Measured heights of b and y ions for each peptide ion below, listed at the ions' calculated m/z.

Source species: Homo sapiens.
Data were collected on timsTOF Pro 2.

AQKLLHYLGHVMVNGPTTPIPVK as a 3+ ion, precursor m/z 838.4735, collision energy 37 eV
328.198 38 b3
343.234 100 y3
441.282 16 b4
512.295 34 y10^2
553.371 29 y5
554.366 28 b5
630.864 34 b11^2
691.425 32 b6
696.384 38 b12^2
755.466 18 y7
831.451 37 b15^2
852.519 36 y8
854.488 12 b7
909.540 12 y9
967.572 19 b8
1023.583 17 y10
1024.594 13 b9
1086.093 18 b20^2
1093.611 26 y20^2
1122.652 24 y11
1260.721 30 b11

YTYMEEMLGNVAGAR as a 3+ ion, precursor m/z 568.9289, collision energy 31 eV
303.178 26 y3
374.215 100 y4
473.283 84 y5
644.347 99 y7
688.265 42 b5
720.834 36 y13^2
757.432 29 y8
817.307 26 b6
888.472 28 y9
948.348 38 b7
1017.515 31 y10
1331.565 31 b11

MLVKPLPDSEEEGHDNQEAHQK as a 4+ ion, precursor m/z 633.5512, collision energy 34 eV
275.171 25 y2
390.246 89 b7^2
483.267 82 y4
553.752 80 y9^2
569.348 62 b5
612.310 42 y5
646.784 49 y11^2
682.432 71 b6
711.306 69 y12^2
740.369 77 y6
775.827 61 y13^2
876.856 57 y15^2
925.383 61 y16^2
969.438 59 y8
981.925 58 y17^2
1030.451 100 y18^2
1060.484 40 b19^2
1110.586 29 b10

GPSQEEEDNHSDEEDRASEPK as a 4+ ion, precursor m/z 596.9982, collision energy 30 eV
499.215 55 b5
530.749 46 y9^2
631.778 100 y11^2
700.308 45 y12^2
879.364 55 y15^2
943.885 40 y16^2
1060.491 36 y9

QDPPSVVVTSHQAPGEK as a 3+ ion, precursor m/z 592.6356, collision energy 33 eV
244.093 39 b2
276.155 32 y2
333.177 20 y3
341.146 29 b3
383.696 44 y7^2
427.212 16 y8^2
430.230 94 y4
477.736 100 y9^2
501.267 32 y5
525.230 28 b5
527.270 27 y10^2
574.291 24 b11^2
576.804 44 y11^2
624.299 26 b6
626.338 42 y12^2
629.325 33 y6
638.320 13 b12^2
669.854 27 y13^2
718.381 70 y14^2
722.365 23 b14^2
723.367 25 b7
766.384 25 y7
766.907 50 y15^2
824.420 40 y16^2
853.416 28 y8
923.483 21 b9
954.464 26 y9
1053.532 18 y10
1152.601 11 y11
1435.754 22 y14

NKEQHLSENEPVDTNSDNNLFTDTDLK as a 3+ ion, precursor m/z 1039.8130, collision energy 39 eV
476.271 71 y4
500.246 100 b4
591.298 60 y5
692.346 43 y6
750.389 84 b6
760.852 94 b13^2
839.415 78 y7
954.945 74 y17^2
1184.525 59 y21^2

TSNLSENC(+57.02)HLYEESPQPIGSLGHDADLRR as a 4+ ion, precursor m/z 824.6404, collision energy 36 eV
416.214 100 b4
441.731 80 y7^2
703.879 68 y13^2
767.908 62 y14^2
816.434 84 y15^2

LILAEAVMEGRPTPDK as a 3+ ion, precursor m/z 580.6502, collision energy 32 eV
227.175 57 b2
359.193 81 y3
515.753 59 y9^2
540.339 50 b5
557.293 95 y5
565.287 6 y10^2
600.806 65 y11^2
665.327 100 y12^2
700.846 55 y13^2
713.394 6 y6
757.388 65 y14^2
770.416 52 y7
813.930 60 y15^2
899.458 49 y8
1030.499 25 y9
1129.567 45 y10
1400.684 40 y13

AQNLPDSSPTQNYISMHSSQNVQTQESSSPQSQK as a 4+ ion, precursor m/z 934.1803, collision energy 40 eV
275.171 75 y2
314.146 54 b3
362.203 36 y3
427.230 100 b4
489.230 28 y9^2
524.283 19 b5
587.315 94 y5
667.813 5 y12^2
674.347 52 y6
717.347 66 y13^2
761.379 40 y7
813.374 71 b8
848.411 79 y8
925.430 69 y17^2
977.453 62 y9
1093.992 65 b20^2
1105.512 60 y10
1200.548 82 b22^2
1206.560 58 y11
1264.577 33 b23^2

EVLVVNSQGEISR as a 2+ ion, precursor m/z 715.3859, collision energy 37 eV
229.118 69 b2
342.202 100 b3
441.271 28 b4
540.339 44 b5
561.299 55 y5
689.358 45 y6
776.390 38 y7
890.433 95 y8
989.501 67 y9
1088.569 22 y10
1201.654 24 y11

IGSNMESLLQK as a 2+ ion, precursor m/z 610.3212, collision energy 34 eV
388.255 86 y3
501.340 71 y4
503.228 6 b5
588.372 100 y5
632.271 47 b6
717.414 23 y6
719.303 31 b7
832.387 77 b8
848.455 86 y7
962.498 56 y8
1049.530 74 y9
1073.530 46 b10
1106.551 83 y10

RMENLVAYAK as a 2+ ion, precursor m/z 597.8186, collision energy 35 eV
218.150 59 y2
381.213 50 y3
452.250 46 y4
531.234 100 b4
551.319 47 y5
644.318 11 b5
664.403 52 y6
743.387 67 b6
778.446 22 y7
814.424 58 b7
977.487 21 b8
1048.524 23 b9